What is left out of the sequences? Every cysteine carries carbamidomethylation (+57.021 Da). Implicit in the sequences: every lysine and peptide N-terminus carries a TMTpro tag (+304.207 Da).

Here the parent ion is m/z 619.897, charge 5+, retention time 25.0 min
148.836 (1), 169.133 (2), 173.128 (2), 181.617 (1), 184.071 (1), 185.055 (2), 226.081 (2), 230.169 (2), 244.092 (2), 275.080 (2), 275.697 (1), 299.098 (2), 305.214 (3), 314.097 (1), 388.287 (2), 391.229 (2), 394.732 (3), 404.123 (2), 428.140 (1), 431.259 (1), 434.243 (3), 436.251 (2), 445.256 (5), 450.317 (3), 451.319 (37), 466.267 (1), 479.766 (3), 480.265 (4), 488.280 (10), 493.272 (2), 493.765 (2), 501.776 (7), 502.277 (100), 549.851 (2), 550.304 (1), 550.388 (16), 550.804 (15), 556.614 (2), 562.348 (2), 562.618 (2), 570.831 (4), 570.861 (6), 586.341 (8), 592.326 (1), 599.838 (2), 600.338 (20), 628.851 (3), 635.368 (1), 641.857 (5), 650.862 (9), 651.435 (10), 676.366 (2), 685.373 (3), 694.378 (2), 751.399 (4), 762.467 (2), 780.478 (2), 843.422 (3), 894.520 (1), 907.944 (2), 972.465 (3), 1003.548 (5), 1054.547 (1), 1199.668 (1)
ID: RPTETNPVTSNS(+79.97)DEECNETVK (likely, 75%); or RPTETNPVTS(+79.97)NSDEECNETVK (long shot, 15%); or RPTETNPVT(+79.97)SNSDEECNETVK (long shot, 10%)
These differ only in where the modification sits.
Species: Homo sapiens
What each peak is, taking the likeliest candidate: 226.081 int. NE-H2O, 244.092 int. NE, 275.080 int. CN, 275.697 y(2)++, 305.214 intact tag, 394.732 b(4)++, 404.123 int. ECN, 436.251 b(5)-H2O++, 445.256 b(5)++, 451.319 y(1), 493.272 b(6)-H2O++, 493.765 b(6)-NH3++, 502.277 b(6)++, 550.388 y(2), 550.804 b(7)++, 600.338 b(8)++, 641.857 b(9)-H2O++, 650.862 b(9)++, 651.435 y(3), 685.373 b(10)-H2O++, 694.378 b(10)++, 751.399 b(11)++, 762.467 y(4)-H2O, 780.478 y(4), 843.422 b(13)-H3PO4++, 894.520 y(5), 907.944 b(14)-H3PO4++, 972.465 b(15)-H3PO4++, 1003.548 b(6), 1054.547 y(6), 1199.668 b(8)

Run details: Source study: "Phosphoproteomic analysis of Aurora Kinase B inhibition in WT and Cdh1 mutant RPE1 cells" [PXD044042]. Sample origin: Homo sapiens. Urea lysis, reduction/alkylation, LysC/trypsin digestion, TMT16 labelling, pooling, Fe-NTA phosphopeptide enrichment, StageTip desalting; hrMS2 on Orbitrap Eclipse (flow-through fractionated by basic reverse phase for RTS-SPS-MS3). Proteins were digested with trypsin. Instrument: Orbitrap Eclipse, HCD.